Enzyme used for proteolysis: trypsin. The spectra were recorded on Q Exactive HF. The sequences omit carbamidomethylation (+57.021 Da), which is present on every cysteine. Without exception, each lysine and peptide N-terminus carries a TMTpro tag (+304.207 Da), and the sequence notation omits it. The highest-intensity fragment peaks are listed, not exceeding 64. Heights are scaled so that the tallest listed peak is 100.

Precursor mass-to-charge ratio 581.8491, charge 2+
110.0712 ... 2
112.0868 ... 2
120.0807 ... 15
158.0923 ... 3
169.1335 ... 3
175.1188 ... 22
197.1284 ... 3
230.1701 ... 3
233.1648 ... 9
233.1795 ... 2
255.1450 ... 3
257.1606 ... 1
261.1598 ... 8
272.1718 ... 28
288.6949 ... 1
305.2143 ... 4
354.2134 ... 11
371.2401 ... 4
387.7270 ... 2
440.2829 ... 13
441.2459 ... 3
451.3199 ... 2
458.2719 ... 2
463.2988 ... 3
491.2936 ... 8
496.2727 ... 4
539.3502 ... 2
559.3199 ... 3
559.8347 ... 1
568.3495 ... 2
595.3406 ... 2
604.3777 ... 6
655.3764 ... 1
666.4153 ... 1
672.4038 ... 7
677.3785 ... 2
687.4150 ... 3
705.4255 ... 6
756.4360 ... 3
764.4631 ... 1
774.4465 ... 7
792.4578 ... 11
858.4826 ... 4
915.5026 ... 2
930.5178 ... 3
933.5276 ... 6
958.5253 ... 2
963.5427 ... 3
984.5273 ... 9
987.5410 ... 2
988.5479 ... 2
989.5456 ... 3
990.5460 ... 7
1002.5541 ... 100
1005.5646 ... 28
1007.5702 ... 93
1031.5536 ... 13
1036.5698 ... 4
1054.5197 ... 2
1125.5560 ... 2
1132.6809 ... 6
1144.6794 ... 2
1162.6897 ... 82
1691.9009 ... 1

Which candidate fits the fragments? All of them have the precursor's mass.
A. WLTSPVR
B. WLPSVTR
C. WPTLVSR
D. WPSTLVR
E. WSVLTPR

WLTSPVR, option A. How many b and y ions does each candidate match? 9 for A, 5 for B, 3 for C, 3 for D and 4 for E.

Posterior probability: 99%
Assigned peaks: 112.09 = immonium R-NH3, 158.09 = y1-NH3, 175.12 = y1, 257.16 = y2-NH3, 305.21 = cleaved tag, 354.21 = y3-NH3, 371.24 = y3, 441.25 = y4-NH3, 458.27 = y4, 463.30 = a1, 491.29 = b1, 559.32 = y5, 604.38 = b2, 655.38 = y6-NH3, 672.40 = y6, 687.42 = b3-H2O, 705.43 = b3, 764.46 = a4, 774.45 = b4-H2O, 792.46 = b4, 1162.69 = prec